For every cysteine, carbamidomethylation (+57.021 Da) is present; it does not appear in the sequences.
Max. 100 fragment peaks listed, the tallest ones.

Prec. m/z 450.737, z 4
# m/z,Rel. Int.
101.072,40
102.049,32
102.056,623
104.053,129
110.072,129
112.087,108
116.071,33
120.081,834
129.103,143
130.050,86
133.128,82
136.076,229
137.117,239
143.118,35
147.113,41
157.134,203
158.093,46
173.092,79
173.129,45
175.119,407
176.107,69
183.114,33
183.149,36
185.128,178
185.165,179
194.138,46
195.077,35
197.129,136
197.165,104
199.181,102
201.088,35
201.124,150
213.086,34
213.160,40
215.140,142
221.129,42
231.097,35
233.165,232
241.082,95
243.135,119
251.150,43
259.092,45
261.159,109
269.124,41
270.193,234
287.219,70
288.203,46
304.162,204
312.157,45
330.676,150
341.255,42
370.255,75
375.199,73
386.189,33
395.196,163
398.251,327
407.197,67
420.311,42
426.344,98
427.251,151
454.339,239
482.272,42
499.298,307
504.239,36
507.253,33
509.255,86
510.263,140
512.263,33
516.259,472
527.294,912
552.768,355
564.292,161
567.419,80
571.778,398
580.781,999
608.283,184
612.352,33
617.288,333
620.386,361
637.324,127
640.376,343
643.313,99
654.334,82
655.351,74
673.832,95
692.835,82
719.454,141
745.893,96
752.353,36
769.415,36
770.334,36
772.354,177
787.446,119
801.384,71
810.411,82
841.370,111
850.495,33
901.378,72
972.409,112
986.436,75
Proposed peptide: RLQEIEELEREAER (prob. 0.99)
PTMs: none; Backbone bonds with an ion: 11 of 13; Species: Homo sapiens; Neutral mass: 1798.919 Da; Order taken from the database: R1-L2, E7-L8
Ions assigned: 101.07: imm(Q), 102.06: imm(E), 112.09: imm(R-NH3), 158.09: y1-NH3, 175.12: y1, 270.19: b2, 304.16: y2, 330.68: y5(2+), 370.26: a3, 375.20: y3, 386.19: y6-H2O(2+), 395.20: y6(2+), 398.25: b3, 499.30: a4, 504.24: y4, 507.25: y8-H2O(2+), 510.26: b4-NH3, 516.26: y8(2+), 527.29: b4, 571.78: y9-H2O(2+), 580.78: y9(2+), 637.32: y10(2+), 640.38: b5, 643.31: y5-NH3, 692.84: y11-H2O(2+), 769.42: b6, 772.35: y6-NH3

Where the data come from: Species: Homo sapiens. Proteolysis was carried out with trypsin. Fragmentation was done with HCD.